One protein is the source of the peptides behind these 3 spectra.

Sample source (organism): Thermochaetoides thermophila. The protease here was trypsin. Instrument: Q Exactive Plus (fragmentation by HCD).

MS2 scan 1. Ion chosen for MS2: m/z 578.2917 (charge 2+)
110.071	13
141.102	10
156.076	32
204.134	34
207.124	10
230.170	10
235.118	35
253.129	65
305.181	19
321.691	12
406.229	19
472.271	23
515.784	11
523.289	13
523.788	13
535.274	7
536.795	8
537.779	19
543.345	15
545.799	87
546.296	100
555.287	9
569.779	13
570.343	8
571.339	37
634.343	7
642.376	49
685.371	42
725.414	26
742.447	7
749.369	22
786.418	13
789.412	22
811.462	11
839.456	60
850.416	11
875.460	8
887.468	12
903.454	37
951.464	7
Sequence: (+229.16)-NQVAM(+15.99)NPH
Probability: 0.99
Peak annotations:
- 110.07: imm. H
- 156.08: y1
- 230.17: whole tag
- 235.12: y2-18
- 253.13: y2
- 472.27: b2
- 543.35: a3
- 546.30: parent-64(2+)
- 569.78: parent-17(2+)
- 571.34: b3
- 642.38: b4
- 725.41: b5-64
- 789.41: b5
- 839.46: b6-64
- 875.46: a6
- 903.45: b6

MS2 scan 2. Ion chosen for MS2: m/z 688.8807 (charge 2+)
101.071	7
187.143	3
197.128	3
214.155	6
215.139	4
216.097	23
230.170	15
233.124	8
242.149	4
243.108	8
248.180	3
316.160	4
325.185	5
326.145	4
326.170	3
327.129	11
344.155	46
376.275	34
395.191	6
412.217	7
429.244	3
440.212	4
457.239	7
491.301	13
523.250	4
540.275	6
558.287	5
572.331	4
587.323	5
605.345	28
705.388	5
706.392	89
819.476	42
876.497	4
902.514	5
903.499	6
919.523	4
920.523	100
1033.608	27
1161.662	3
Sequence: TNQITITNDK(+229.16)
Probability: 0.99
Peak annotations:
- 101.07: imm. Q
- 187.14: internal IT-28
- 197.13: internal IT-18
- 214.16: internal QI-28
- 215.14: internal IT
- 216.10: b2
- 230.17: whole tag
- 242.15: internal QI
- 243.11: internal NQ
- 316.16: a3
- 326.15: b3-18
- 327.13: b3-17
- 344.16: b3
- 376.28: y1
- 429.24: a4
- 440.21: b4-17
- 457.24: b4
- 491.30: y2
- 540.28: b5-18
- 558.29: b5
- 572.33: y8-18(2+)
- 605.35: y3
- 706.39: y4
- 819.48: y5
- 902.51: y6-18
- 903.50: y6-17
- 920.52: y6
- 1033.61: y7
- 1161.66: y8

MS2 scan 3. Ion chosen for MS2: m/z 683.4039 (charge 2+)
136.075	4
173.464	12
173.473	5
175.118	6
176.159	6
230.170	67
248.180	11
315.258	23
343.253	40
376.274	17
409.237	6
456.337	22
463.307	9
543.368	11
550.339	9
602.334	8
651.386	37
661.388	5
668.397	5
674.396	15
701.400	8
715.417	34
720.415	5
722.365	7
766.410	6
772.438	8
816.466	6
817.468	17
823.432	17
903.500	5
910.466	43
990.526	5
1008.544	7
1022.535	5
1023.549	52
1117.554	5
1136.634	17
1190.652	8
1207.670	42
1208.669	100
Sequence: (+229.16)-ILSGDTSSK(+229.16)
Probability: 0.99
Peak annotations:
- 230.17: whole tag
- 315.26: a1
- 343.25: b1
- 376.27: y1
- 456.34: b2
- 463.31: y2
- 543.37: b3
- 550.34: y3
- 651.39: y4
- 674.40: parent-18(2+)
- 715.42: b5
- 766.41: y5
- 816.47: b6
- 823.43: y6
- 903.50: b7
- 910.47: y7
- 990.53: b8
- 1023.55: y8

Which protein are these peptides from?
Heat shock protein 70-like protein (CTHT_0007430, G0RYP6, Chaetomium thermophilum).

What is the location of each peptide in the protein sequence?
NQVAMNPH (55-62), ILSGDTSSK (377-385), TNQITITNDK (497-506).

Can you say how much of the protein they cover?
The coverage comes to 27 of 649 residues, or 4%.